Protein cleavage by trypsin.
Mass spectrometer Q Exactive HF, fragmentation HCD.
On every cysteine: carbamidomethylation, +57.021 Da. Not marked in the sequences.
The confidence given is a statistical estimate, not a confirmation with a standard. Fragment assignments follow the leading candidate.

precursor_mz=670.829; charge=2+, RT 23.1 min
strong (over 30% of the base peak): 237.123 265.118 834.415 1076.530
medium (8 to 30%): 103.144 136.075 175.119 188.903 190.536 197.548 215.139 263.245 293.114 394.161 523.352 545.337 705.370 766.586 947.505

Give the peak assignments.
136.075 is imm. Y, 175.119 is y1, 237.123 is a2, 265.118 is b2, 293.114 is YE internal, 394.161 is b3, 545.337 is y5, 705.370 is y6, 834.415 is y7, 947.505 is y8, 1076.530 is y9

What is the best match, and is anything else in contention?
TYEIECSALVR
Match confidence: very strong, 99%

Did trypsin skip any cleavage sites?
None present.

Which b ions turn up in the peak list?
b2 and b3.

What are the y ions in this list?
y1, y5, y6, y7, y8 and y9.